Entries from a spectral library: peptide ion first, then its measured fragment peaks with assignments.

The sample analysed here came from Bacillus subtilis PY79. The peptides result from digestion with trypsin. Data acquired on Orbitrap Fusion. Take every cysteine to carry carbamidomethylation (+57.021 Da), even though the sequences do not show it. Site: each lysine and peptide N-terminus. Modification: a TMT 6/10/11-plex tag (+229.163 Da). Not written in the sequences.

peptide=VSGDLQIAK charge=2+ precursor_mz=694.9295
110.07  3
136.08  1
176.16  5
188.16  5
230.17  39 tag ion
242.15  2 int LQ
248.18  6
259.27  100
260.09  3 int SGD
301.24  10 a1
315.26  1
329.24  9 b1
338.18  1
373.17  2 int SGDL
376.28  13 y1
388.28  1 a2
416.27  4 b2
447.31  13 y2
473.29  2 b3
501.23  2
516.34  2
560.40  7 y3
579.36  1
588.32  28 b4
671.43  2 y4-NH3
673.41  1 a5
688.46  4 y4
701.41  9 b5
718.43  4
801.47  5 a6
801.54  9 y5
829.46  25 b6
914.55  2 a7
916.57  1 y6
942.55  9 b7
973.59  3 y7
1013.59  5 b8
1031.60  1
1060.62  9 y8
1159.69  3
1213.71  5
1230.72  23
1370.84  2
Match confidence: high

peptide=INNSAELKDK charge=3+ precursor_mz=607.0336
110.07  2
159.13  2
175.12  2
176.16  4
188.16  3
230.17  30 tag ion
248.18  5
259.27  100
288.20  9
315.26  6 a1
343.26  4 b1
376.28  13 y1
457.30  2 b2
491.31  3 y2
543.35  2 a3
571.34  3 b3
601.36  1 parent-NH3^3+
640.39  2
658.38  2 b4
681.91  1 y8^2+
690.43  2
729.41  3 b5
803.52  2
830.46  1 a6
831.49  9
848.57  3 y3
858.46  6 b6
882.53  1
908.51  1
925.54  2
932.57  1
961.65  6 y4
971.54  3 b7
1003.60  1
1011.60  2
1037.58  1
1054.59  3
1091.64  2
1101.58  2
1148.64  2
1161.73  2 y6
1169.73  4
1170.67  2
1195.71  1
1248.77  3 y7
1268.68  1
1285.70  4
1301.70  3
1318.72  5
1328.80  1 b8
1431.81  2
1443.83  7 b9
1461.84  5
1476.84  10 y9
1485.82  4
1487.82  2
1502.85  9
1504.84  9
1589.94  6
1626.93  1
1643.95  14
1660.97  52
1801.07  2
1819.10  60 parent
Match confidence: high

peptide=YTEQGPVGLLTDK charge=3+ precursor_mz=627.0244
110.07  2
116.07  2
136.08  2 Y immonium
155.08  3 int GP
169.13  12 int PV-CO
173.09  3
176.16  2
178.23  1
197.13  2 int PV
201.12  1
215.14  2 int LT
226.16  4
230.17  18 tag ion
248.18  2
254.15  4 int GPV
259.27  37
285.23  3
339.24  1
344.22  2 y4-H2O^2+
365.24  2 a1
376.28  35 y1
387.19  1
393.24  7 b1
476.27  2 b2-H2O
491.30  23 y2
494.28  7 b2
548.33  2
574.34  2 y3-H2O
592.35  55 y3
595.33  4 a3
602.34  3
605.32  3 b3-H2O
621.34  2
623.33  20 b3
640.35  5
687.43  5 y4-H2O
705.38  1
705.44  28 y4
709.38  1
723.39  6 a4
733.37  8 b4-H2O
751.38  33 b4
773.37  4
780.41  3 a5
790.40  13 b5-H2O
791.39  7 b5-NH3
807.40  2
808.41  100 b5
818.52  5 y5
857.53  4 y6-H2O
870.42  5
875.54  15 y6
887.44  9 b6-H2O
905.46  11 b6
974.61  2 y7
976.53  16 a7
1004.53  14 b7
1017.56  2
1033.55  2 a8
1043.53  1 b8-H2O
1044.52  2 b8-NH3
1061.55  41 b8
1146.64  3 a9
1174.63  5 b9
Match confidence: high

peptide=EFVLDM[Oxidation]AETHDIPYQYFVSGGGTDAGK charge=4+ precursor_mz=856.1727
101.07  4 Q immonium
110.07  13 H immonium
120.08  20 F immonium
136.08  21 Y immonium
143.12  6
169.13  4
171.11  4
176.16  5
178.23  5
188.16  3
230.17  33 tag ion
233.13  6 int PY-CO
244.09  4 int DAG
248.18  17
253.09  4 int HD
259.27  100
261.12  4 int PY
354.14  4 int THD
376.28  27 y1
389.18  11 int PYQ
433.30  25 y2
504.34  22 y3
506.28  4 b2
605.35  7 b3
619.36  12 y4
677.38  7
718.44  5 b4
720.41  5 y5
749.48  5
759.42  3 y6-H2O
777.43  4 y6
832.43  4
833.46  17 b5
873.46  4 y8-H2O
891.48  9 y8
945.51  4
960.50  8 y9-H2O
978.51  14 y9
1059.57  3 y10-H2O
1077.57  3 y10
1116.58  4 b8-CH4SO
1180.58  6 b8
1217.63  5 b9-CH4SO
1281.63  6 b9
1359.81  14
1418.69  5 b10
1442.84  10
1469.71  49 b11-CH4SO
1515.70  10 b11-H2O
1533.71  96 b11
1571.89  5
1582.80  20 b12-CH4SO
1618.81  16 a12
1646.80  62 b12
1708.94  6
1712.92  4
1743.86  6 b13
1795.98  5
1859.95  3
1893.03  30
1906.91  14 b14
1957.02  8
2005.98  3
2034.98  13 b15
Match confidence: high

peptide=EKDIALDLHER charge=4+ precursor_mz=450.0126
110.07  8 H immonium
175.12  8 y1
201.12  1
230.17  4 tag ion
251.15  2 int LH
259.27  24
267.11  2 int HE
286.15  1 y2-H2O
287.14  1 y2-NH3
287.19  3
304.16  11 y2
359.21  1 b1
366.18  2 int DLH
376.28  1
406.18  1
415.75  2
422.26  5
424.20  3 y3-NH3
441.22  34 y3
472.30  2
554.31  15 y4
602.34  1
652.31  2 y5-NH3
669.33  11 y5
673.37  6
688.48  2 a2
716.47  4 b2
759.51  6
782.42  4 y6
786.46  2
830.50  1
831.50  100 b3
853.45  3 y7
857.49  3
916.59  3 a4
944.58  35 b4
970.58  1
971.63  2
987.62  12
1015.62  35 b5
1085.60  7
1100.71  4 a6
1128.71  6 b6
1145.73  1
1171.75  2
1243.73  34 b7
Match confidence: high

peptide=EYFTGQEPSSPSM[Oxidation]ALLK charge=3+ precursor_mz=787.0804
110.07  10
120.08  5 F immonium
136.08  5 Y immonium
157.10  5
167.08  9
176.16  5
186.09  3 int GQ
188.16  4
230.17  36 tag ion
248.18  12
254.11  8 int PSS-H2O
259.27  100
272.12  3 int PSS
301.24  3
306.11  3 int SM[Oxidation]A
314.12  4 int PSM[Oxidation]-H2O
329.24  4
331.22  4 a1
332.13  5 int PSM[Oxidation]
339.17  3
345.20  3
359.21  16 b1
369.18  6 int PSSP
376.28  45 y1
403.17  6 int PSM[Oxidation]A
451.23  3
489.36  46 y2
494.28  5 a2
499.23  3
522.28  24 b2
602.45  23 y3
641.35  8 a3
660.32  6
669.35  32 b3
673.48  23 y4
713.41  3
726.37  4
742.40  5 a4
752.38  9 b4-H2O
756.52  10 y5-CH4SO
770.40  24 b4
773.40  5
784.44  4
826.42  3
827.42  20 b5
843.55  11 y6-CH4SO
844.44  15
886.49  5
897.53  5
907.55  3 y6
927.48  16 a6
940.61  22 y7-CH4SO
955.48  34 b6
985.56  3
1004.60  10 y7
1027.63  2 y8-CH4SO
1056.52  10 a7
1072.67  2
1084.52  39 b7
1114.67  2 y9-CH4SO
1211.72  3 y10-CH4SO
1268.61  3 b9
1343.76  8
1442.82  4
Match confidence: high